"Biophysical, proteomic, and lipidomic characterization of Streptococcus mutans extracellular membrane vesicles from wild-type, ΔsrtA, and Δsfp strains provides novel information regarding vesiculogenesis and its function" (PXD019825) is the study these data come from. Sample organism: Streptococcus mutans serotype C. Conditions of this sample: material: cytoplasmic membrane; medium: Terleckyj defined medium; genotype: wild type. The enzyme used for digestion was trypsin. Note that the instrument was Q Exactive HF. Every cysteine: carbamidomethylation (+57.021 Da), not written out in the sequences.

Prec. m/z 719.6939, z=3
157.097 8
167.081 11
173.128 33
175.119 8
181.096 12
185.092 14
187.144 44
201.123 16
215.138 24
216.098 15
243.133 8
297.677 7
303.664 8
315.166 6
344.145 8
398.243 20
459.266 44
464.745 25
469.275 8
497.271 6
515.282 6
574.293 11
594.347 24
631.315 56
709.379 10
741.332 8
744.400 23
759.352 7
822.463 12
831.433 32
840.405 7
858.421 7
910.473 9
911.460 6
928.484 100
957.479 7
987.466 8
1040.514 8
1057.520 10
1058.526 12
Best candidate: SISQVEDVELEPSLGN[+0.9840]GGLGR [0.99]
Explained intensity: 76%
Bond coverage: 13 of 20
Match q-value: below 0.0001
Annotated peaks: 157.097 -> int(PS-CO), 167.081 -> int(PS-H2O), 173.128 -> a2, 175.119 -> y1, 185.092 -> int(PS), 201.123 -> b2, 215.138 -> int(EL-CO), 216.098 -> int(SQ), 243.133 -> int(EL), 315.166 -> int(SQV), 344.145 -> int(VED), 459.266 -> y5, 464.745 -> y10 2+, 497.271 -> b5-H2O, 515.282 -> b5, 574.293 -> y6, 631.315 -> y7, 744.400 -> y8, 759.352 -> b7, 831.433 -> y9, 840.405 -> b8-H2O, 858.421 -> b8, 910.473 -> y10-H2O, 911.460 -> y10-NH3, 928.484 -> y10, 987.466 -> b9, 1057.520 -> y11, 1058.526 -> y11 isotope